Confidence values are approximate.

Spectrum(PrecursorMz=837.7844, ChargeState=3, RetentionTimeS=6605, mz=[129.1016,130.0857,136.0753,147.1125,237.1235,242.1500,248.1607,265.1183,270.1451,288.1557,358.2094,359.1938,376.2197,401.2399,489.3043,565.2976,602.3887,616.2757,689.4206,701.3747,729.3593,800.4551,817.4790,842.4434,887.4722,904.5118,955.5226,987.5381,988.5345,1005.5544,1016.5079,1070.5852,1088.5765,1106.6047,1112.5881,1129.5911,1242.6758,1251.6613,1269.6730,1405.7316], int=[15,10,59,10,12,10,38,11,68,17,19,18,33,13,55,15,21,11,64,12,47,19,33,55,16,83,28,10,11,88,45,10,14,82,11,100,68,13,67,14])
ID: SSLLDGKWELIYTTSQSILQTK (prob. 0.99)
PTMs: none | Chemical formula: C113H183N27O37 | Monoisotopic mass: 2510.3268 Da | Precursor mass error: +1.8 ppm | Backbone bonds with an ion: 15 of 21 | From protein: Plastid-lipid-associated protein 4 (KIW84_015819, A0A9D5BRU4) | Organism: Pisum sativum | Order taken from the database: S1-L3, D5-E9
Annotation: 129.1016 = y1-H2O, 130.0857 = y1-NH3, 136.0753 = imm Y, 147.1125 = y1, 237.1235 = YT-CO internal, 242.1500 = LQ internal, 248.1607 = y2, 265.1183 = YT internal, 270.1451 = b3-H2O, 288.1557 = b3, 358.2094 = y3-H2O, 359.1938 = y3-NH3, 376.2197 = y3, 401.2399 = b4, 489.3043 = y4, 565.2976 = b10 2+, 602.3887 = y5, 689.4206 = y6, 800.4551 = y7-NH3, 817.4790 = y7, 904.5118 = y8, 988.5345 = y9-NH3, 1005.5544 = y9, 1016.5079 = b9, 1106.6047 = y10, 1112.5881 = y19 2+, 1129.5911 = b10, 1242.6758 = b11, 1251.6613 = y11-H2O, 1269.6730 = y11, 1405.7316 = b12

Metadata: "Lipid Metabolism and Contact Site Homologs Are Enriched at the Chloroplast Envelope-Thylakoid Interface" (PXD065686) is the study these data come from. The origin of the sample is Lathyrus oleraceus. The sample: material: chloroplast membrane fraction; extract: sucrose gradient membrane fraction, in-gel tryptic digest. Digestion protease: trypsin. Mass spectrometer: Orbitrap Eclipse.